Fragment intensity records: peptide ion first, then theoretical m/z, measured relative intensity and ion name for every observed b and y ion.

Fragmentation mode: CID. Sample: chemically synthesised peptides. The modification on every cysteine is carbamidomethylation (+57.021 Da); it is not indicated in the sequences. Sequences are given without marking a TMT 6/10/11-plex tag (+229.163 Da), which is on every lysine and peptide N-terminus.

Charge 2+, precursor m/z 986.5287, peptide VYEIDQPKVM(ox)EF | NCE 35
329.239=5.0[b1] 492.302=5.0[b2] 621.345=25.0[b3] 716.416=15.0[b8++] 734.429=15.0[b4] 765.950=30.0[b9++] 822.413=5.0[y11++] 839.468=5.0[b10++]
849.456=100.0[b5] 903.989=35.0[b11++] 977.514=20.0[b6] 995.543=10.0[y6] 1123.602=25.0[y7] 1238.629=10.0[y8] 1351.713=5.0[y9] 1643.819=5.0[y11]

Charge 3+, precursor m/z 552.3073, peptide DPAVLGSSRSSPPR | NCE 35
175.119=4.0[y1] 272.172=2.0[y2] 345.197=46.0[b1] 350.198=1.0[y6++] 369.224=9.0[y3] 393.714=2.0[y7++] 437.230=3.0[y8++] 442.250=2.0[b2]
456.257=8.0[y4] 465.741=4.0[y9++] 513.287=22.0[b3] 522.283=4.0[y10++] 556.817=3.0[b9++] 571.817=2.0[y11++] 600.333=3.0[b10++] 607.336=2.0[y12++]
612.355=36.0[b4] 643.849=30.0[b11++] 655.862=100.0[y13++] 692.375=2.0[b12++] 725.440=9.0[b5] 740.901=12.0[b13++] 782.461=4.0[b6] 869.493=2.0[b7]

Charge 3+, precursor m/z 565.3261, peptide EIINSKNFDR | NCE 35
175.119=7.0[y1] 359.213=5.0[b1] 472.297=7.0[b2] 498.277=2.0[y6++] 551.257=3.0[y4] 555.299=2.0[y7++] 572.361=3.0[b6++] 585.381=4.0[b3]
611.841=3.0[y8++] 629.382=10.0[b7++] 668.383=10.0[y9++] 699.424=2.0[b4] 702.916=6.0[b8++] 760.430=100.0[b9++]

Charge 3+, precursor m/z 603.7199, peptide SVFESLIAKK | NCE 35
188.642=4.5[y1++] 317.202=26.1[b1] 367.270=15.9[y2++] 376.276=46.6[y1] 402.789=48.9[y3++] 416.271=28.4[b2] 459.331=40.9[y4++] 515.873=18.2[y5++]
559.389=100.0[y6++] 563.339=19.3[b3] 623.910=26.1[y7++] 692.382=45.5[b4] 697.445=89.8[y8++] 717.442=72.7[b9++] 733.534=23.9[y2] 746.979=60.2[y9++]
779.414=28.4[b5] 804.571=53.4[y3] 892.498=34.1[b6] 917.655=20.5[y4] 1005.582=20.5[b7] 1030.739=3.4[y5] 1076.619=10.2[b8] 1117.771=5.7[y6]
1246.813=1.1[y7]

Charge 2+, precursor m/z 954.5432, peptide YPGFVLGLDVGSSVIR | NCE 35
393.234=33.0[b1] 473.272=24.0[y9++] 474.303=11.0[y4] 490.286=1.0[b2] 547.308=3.0[b3] 561.336=2.0[y5] 618.357=6.0[y6] 694.376=11.0[b4]
717.425=68.0[y7] 758.430=8.0[y15++] 793.445=15.0[b5] 832.452=10.0[y8] 906.529=13.0[b6] 945.536=9.0[y9] 963.550=5.0[b7] 1002.558=22.0[y10]
1076.634=5.0[b8] 1115.642=19.0[y11] 1191.661=44.0[b9] 1214.710=10.0[y12] 1290.729=4.0[b10] 1347.751=1.0[b11] 1361.779=3.0[y13] 1418.800=6.0[y14]
1434.783=16.0[b12] 1515.853=100.0[y15] 1620.883=2.0[b14] 1733.968=5.0[b15]

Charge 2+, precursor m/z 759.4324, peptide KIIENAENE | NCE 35
262.103=2.0[y2] 471.823=15.0[b4++] 528.845=30.0[b5++] 564.363=28.0[b6++] 587.428=9.0[b1] 628.884=52.0[b7++] 685.906=100.0[b8++] 700.512=6.0[b2]
705.269=1.0[y6] 813.596=10.0[b3] 942.639=9.0[b4] 1056.682=6.0[b5] 1127.719=5.0[b6] 1256.761=8.0[b7]

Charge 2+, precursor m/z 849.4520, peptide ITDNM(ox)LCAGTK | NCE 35
343.254=16.7[b1] 376.276=83.3[y1] 534.345=16.7[y3] 559.329=100.0[b3] 605.382=16.7[y4] 765.413=16.7[y5] 1139.575=50.0[y8] 1322.628=33.3[b10]
1355.650=16.7[y10]

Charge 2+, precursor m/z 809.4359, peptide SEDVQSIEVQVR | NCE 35
274.187=1.0[y2] 317.202=5.0[b1] 402.246=3.0[y3] 446.245=15.0[b2] 501.314=37.0[y4] 561.272=98.0[b3] 630.357=10.0[y5] 660.340=18.0[b4]
743.441=6.0[y6] 788.399=25.0[b5] 830.473=17.0[y7] 875.431=15.0[b6] 958.532=19.0[y8] 988.515=13.0[b7] 1057.600=100.0[y9] 1117.557=45.0[b8]
1172.627=19.0[y10] 1216.626=15.0[b9] 1301.670=8.0[y11] 1344.684=10.0[b10] 1443.753=10.0[b11]

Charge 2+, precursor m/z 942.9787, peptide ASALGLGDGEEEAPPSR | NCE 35
301.207=5.0[b1] 359.204=2.0[y3] 388.239=9.0[b2] 456.257=22.0[y4] 457.714=4.0[y8++] 459.276=18.0[b3] 527.294=28.0[y5] 543.739=1.0[y10++]
572.361=21.0[b4] 628.791=1.0[y12++] 629.382=25.0[b5] 656.336=11.0[y6] 657.302=3.0[y13++] 713.844=2.0[y14++] 742.466=21.0[b6] 785.379=18.0[y7]
799.488=8.0[b7] 914.514=92.0[b8] 971.536=100.0[b9] 1086.470=6.0[y10] 1100.578=12.0[b10] 1143.491=26.0[y11] 1229.621=10.0[b11] 1256.575=7.0[y12]
1313.597=27.0[y13] 1358.664=24.0[b12] 1426.681=9.0[y14] 1429.701=27.0[b13] 1497.718=4.0[y15] 1526.754=1.0[b14] 1584.750=8.0[y16] 1710.838=2.0[b16]

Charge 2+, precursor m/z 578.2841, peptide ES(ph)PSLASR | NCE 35
175.119=3.0[y1] 262.151=3.0[y2] 333.188=7.0[y3] 359.213=6.0[b1] 399.181=1.0[y7++] 446.272=7.0[y4] 526.211=23.0[b2] 533.304=4.0[y5]
630.357=100.0[y6] 710.296=1.0[b4] 797.355=3.0[y7] 823.380=2.0[b5] 894.417=4.0[b6] 981.449=2.0[b7]

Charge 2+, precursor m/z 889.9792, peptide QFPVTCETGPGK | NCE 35
358.229=36.0[b1] 376.276=13.0[y1] 433.297=2.0[y2] 505.297=51.0[b2] 530.350=22.0[y3] 587.371=25.0[y4] 602.350=3.0[b3] 637.834=2.0[y10++]
688.419=27.0[y5] 701.418=23.0[b4] 711.368=12.0[y11++] 802.466=12.0[b5] 817.462=11.0[y6] 962.497=5.0[b6] 977.492=18.0[y7] 1078.540=29.0[y8]
1091.539=17.0[b7] 1177.608=6.0[y9] 1192.587=12.0[b8] 1249.608=14.0[b9] 1274.661=100.0[y10] 1403.683=10.0[b11] 1421.730=33.0[y11]

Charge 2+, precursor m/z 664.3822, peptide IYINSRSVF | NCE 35
265.155=2.0[y2] 343.254=31.0[b1] 411.727=1.0[y7++] 488.793=43.0[b6++] 493.259=2.0[y8++] 506.318=38.0[b2] 508.288=3.0[y4] 532.309=48.0[b7++]
581.843=100.0[b8++] 595.320=11.0[y5] 619.402=28.0[b3] 709.363=17.0[y6] 733.445=33.0[b4] 820.477=12.0[b5] 822.447=29.0[y7] 976.578=1.0[b6]
985.510=93.0[y8] 1063.610=2.0[b7] 1162.678=1.0[b8]